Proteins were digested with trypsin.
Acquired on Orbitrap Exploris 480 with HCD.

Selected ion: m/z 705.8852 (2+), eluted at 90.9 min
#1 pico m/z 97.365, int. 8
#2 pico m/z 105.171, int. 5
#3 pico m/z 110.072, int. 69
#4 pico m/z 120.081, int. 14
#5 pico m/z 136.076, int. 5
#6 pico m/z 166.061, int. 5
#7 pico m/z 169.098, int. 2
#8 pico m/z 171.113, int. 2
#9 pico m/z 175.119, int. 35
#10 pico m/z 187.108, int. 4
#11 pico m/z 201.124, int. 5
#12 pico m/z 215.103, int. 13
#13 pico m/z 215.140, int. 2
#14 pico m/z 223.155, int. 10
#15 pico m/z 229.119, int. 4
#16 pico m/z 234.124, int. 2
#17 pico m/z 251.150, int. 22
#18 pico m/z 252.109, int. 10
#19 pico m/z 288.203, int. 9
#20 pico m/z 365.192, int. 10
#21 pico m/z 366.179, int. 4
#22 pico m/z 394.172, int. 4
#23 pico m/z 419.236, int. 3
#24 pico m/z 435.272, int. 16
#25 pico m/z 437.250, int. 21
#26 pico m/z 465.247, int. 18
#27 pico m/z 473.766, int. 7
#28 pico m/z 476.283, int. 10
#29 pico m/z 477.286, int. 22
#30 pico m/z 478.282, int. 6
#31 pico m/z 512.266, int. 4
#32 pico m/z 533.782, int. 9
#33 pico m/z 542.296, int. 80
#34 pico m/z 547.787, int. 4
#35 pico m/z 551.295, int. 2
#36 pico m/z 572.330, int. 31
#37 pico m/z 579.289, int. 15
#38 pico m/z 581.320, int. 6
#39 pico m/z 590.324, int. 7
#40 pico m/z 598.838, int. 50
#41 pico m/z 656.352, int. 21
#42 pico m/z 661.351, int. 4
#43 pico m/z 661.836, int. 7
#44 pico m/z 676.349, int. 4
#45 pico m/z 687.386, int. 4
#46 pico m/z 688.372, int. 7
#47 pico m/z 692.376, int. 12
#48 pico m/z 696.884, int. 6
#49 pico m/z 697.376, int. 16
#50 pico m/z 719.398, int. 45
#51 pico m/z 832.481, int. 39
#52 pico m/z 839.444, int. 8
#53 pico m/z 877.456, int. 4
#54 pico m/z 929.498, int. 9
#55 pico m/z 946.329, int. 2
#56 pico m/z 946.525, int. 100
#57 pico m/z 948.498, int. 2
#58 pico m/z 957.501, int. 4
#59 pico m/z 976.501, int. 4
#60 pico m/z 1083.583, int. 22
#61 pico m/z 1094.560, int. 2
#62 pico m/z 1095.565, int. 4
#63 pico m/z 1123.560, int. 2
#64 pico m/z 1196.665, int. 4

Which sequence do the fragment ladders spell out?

The precursor ion (m/z 705.8852, charge 2+) has a neutral mass of 1409.756 Da.

y series | from C-terminus | start H2O + H+ (19.018):
y1 175.119: +156.101 = R
y2 288.203: +113.084 = L/I
y3 435.272: +147.069 = F
y4 572.330: +137.058 = H
y5 719.398: +147.068 = F
y6 832.481: +113.083 = L/I
y7 946.525: +114.044 = N
y8 1083.583: +137.058 = H
y9 1196.665: +113.082 = L/I
Between the last y ion and the whole peptide (MH+): 214.10 = possibly D + V

From a start of one proton (1.007), the b ions read from the N-terminal end:
b2 215.103: +214.096 = possibly D + V
b4 465.247: +250.144 = possibly H + L/I
b5 579.289: +114.042 = N
b6 692.376: +113.087 = L/I
b7 839.444: +147.068 = F
b8 976.501: +137.057 = H
b9 1123.560: +147.059 = F
MH+ - H2O - last b ion: 269.19 = possibly L/I + R

That gives [214.096 Da]LHNLFHFLR; these steps do not settle the rest. Any L could be I.

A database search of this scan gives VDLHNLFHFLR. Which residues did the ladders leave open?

VD weighs 214.095, for the gap of 214.096.
Calculated mass 1409.757 Da; observed 1409.756 Da.

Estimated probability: 99%
Annotation: 110.072 [imm(H)], 120.081 [imm(F)], 175.119 [y1], 187.108 [a2], 201.124 [int DL-28], 215.103 [b2], 223.155 [int LH-28], 229.119 [int DL], 251.150 [int LH], 252.109 [int HN], 288.203 [y2], 365.192 [int LHN], 366.179 [int DLH], 435.272 [y3], 437.250 [a4], 465.247 [b4], 473.766 [y7(2+)], 533.782 [y8-17(2+)], 542.296 [y8(2+)], 551.295 [a5], 572.330 [y4], 579.289 [b5], 590.324 [y9-17(2+)], 598.838 [y9(2+)], 656.352 [y10(2+)], 692.376 [b6], 696.884 [p-18(2+)], 697.376 [p-17(2+)], 719.398 [y5], 832.481 [y6], 839.444 [b7], 929.498 [y7-17], 946.525 [y7], 976.501 [b8], 1083.583 [y8], 1123.560 [b9], 1196.665 [y9]